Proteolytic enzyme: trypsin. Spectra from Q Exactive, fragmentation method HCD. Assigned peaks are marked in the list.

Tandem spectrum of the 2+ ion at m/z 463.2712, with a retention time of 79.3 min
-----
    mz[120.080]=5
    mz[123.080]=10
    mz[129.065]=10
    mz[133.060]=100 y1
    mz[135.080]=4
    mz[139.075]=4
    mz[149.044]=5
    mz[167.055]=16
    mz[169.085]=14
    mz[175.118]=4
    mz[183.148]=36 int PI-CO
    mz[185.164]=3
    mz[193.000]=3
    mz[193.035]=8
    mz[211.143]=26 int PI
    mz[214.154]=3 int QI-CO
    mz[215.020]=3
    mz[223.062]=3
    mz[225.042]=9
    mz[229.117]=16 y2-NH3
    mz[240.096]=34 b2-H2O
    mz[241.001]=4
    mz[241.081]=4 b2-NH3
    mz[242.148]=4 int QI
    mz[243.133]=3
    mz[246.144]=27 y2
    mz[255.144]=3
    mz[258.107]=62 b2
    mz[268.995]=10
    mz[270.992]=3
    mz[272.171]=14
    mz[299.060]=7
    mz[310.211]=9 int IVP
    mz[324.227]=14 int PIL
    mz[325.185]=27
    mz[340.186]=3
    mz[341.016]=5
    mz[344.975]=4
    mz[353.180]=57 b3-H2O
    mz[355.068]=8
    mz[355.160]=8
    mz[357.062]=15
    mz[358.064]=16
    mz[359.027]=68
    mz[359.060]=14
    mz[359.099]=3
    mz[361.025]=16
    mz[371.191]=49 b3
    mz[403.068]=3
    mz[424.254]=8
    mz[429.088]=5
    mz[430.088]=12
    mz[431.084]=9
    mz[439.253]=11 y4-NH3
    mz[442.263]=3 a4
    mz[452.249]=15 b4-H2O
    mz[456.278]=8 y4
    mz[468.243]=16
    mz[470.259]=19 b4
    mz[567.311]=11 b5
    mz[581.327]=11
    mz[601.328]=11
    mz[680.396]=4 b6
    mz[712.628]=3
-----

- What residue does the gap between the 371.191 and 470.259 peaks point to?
  Spacing 99.068 -> valine (V), residue mass 99.068.

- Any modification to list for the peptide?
  Modifications to report: none.

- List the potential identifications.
  EQIVPILN
How sure: 0.99
Competing matches: none found

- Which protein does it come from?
  Dolichyl-diphosphooligosaccharide--protein glycosyltransferase subunit WBP1 (WBP1, P33767), residues 186 to 193.

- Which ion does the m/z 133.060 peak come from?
  m/z 133.060, ion y1, the last residue (N), charge 1+.

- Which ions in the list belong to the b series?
  b2, b3, b4, b5 and b6.

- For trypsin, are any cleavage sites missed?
  None.